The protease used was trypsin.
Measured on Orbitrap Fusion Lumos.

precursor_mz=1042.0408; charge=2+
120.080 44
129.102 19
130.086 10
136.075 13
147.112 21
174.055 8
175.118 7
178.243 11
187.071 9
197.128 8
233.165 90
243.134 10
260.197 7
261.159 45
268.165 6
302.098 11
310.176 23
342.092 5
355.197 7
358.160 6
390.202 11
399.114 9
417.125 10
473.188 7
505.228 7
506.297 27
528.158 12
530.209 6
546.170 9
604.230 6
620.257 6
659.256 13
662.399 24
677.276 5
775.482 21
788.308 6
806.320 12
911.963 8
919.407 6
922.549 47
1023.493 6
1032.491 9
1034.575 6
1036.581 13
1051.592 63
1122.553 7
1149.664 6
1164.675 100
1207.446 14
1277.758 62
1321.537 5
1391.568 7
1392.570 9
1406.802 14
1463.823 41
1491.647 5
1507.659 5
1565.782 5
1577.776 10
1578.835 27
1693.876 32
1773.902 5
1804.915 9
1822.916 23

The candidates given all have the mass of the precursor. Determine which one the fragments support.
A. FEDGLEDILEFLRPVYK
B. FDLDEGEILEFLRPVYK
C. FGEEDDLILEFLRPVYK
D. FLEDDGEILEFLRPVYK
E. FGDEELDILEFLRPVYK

Selected: D, FLEDDGEILEFLRPVYK. Number of matched b and y ions: 14 for A, 18 for B, 14 for C, 24 for D and 14 for E.

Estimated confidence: 99%
Fragment annotation: 147.11 [y1+] | 310.18 [y2+] | 506.30 [y4+] | 662.40 [y5+] | 775.48 [y6+] | 922.55 [y7+] | 1051.59 [y8+] | 1164.68 [y9+] | 1277.76 [y10+] | 1406.80 [y11+] | 1463.82 [y12+] | 1693.88 [y14+] | 1822.92 [y15+] | 911.96 [y15++] | 261.16 [b2+] | 390.20 [b3+] | 505.23 [b4+] | 620.26 [b5+] | 677.28 [b6+] | 806.32 [b7+] | 919.41 [b8+] | 1032.49 [b9+] | 1577.78 [b13+] | 1773.90 [b15+] | 129.10 [y1-H2O+] | 130.09 [y1-NH3+] | 1804.92 [y15-H2O+] | 788.31 [b7-H2O+] | 233.17 [a2+] | 187.07 [internal GE] | 197.13 [internal PV] | 243.13 [internal LE] | 302.10 [internal DGE] | 358.16 [internal LED] | 417.13 [internal EDDG] | 473.19 [internal LEDD] | 120.08 [Imm-F] | 136.08 [Imm-Y]